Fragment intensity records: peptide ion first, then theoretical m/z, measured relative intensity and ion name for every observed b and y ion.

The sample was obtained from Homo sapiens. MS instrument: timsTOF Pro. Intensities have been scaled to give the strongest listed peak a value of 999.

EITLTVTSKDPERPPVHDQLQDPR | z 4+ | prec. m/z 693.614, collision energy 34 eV
272.172 / 999 "y(2)"
344.182 / 469 "b(3)"
515.257 / 632 "y(4)"
756.400 / 271 "y(6)"
842.432 / 491 "y(14)^2+"
871.427 / 531 "y(7)"
899.945 / 378 "y(15)^2+"
1008.523 / 356 "b(18)^2+"
1058.032 / 446 "y(18)^2+"
1088.583 / 361 "b(10)"
1107.554 / 406 "y(9)"
1158.091 / 243 "y(20)^2+"

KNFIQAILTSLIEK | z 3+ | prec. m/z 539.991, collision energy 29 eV
389.239 / 649 "y(3)"
390.214 / 363 "b(3)"
503.298 / 643 "b(4)"
589.356 / 999 "y(5)"
690.403 / 585 "y(6)"
702.393 / 573 "b(6)"
803.487 / 204 "y(7)"
987.608 / 267 "y(9)"

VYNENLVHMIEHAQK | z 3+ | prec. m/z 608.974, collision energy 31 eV
263.139 / 469 "b(2)"
346.208 / 419 "y(3)"
377.182 / 212 "b(3)"
483.267 / 626 "y(4)"
497.250 / 555 "y(8)^2+"
506.225 / 247 "b(4)"
546.785 / 389 "y(9)^2+"
607.305 / 172 "b(10)^2+"
612.310 / 368 "y(5)"
724.869 / 696 "y(12)^2+"
725.394 / 363 "y(6)"
733.352 / 913 "b(6)"
781.891 / 999 "y(13)^2+"
856.435 / 217 "y(7)"
863.422 / 777 "y(14)^2+"
993.493 / 394 "y(8)"
1092.562 / 282 "y(9)"
1205.646 / 252 "y(10)"

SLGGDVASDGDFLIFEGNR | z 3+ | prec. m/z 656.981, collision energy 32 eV
258.145 / 40 "b(3)"
289.162 / 33 "y(2)"
311.651 / 53 "y(5)^2+"
315.166 / 31 "b(4)"
346.183 / 128 "y(3)"
368.193 / 69 "y(6)^2+"
424.735 / 61 "y(7)^2+"
430.193 / 44 "b(5)"
475.226 / 295 "y(4)"
529.262 / 107 "b(6)"
584.293 / 37 "y(10)^2+"
600.299 / 62 "b(7)"
622.294 / 999 "y(5)"
687.331 / 69 "b(8)"
735.378 / 563 "y(6)"
802.358 / 65 "b(9)"
848.462 / 144 "y(7)"
859.379 / 24 "b(10)"
884.910 / 25 "y(17)^2+"
974.406 / 199 "b(11)"
995.531 / 47 "y(8)"
1110.558 / 32 "y(9)"
1121.475 / 89 "b(12)"
1167.579 / 20 "y(10)"
1234.559 / 19 "b(13)"
1282.606 / 15 "y(11)"
1369.638 / 34 "y(12)"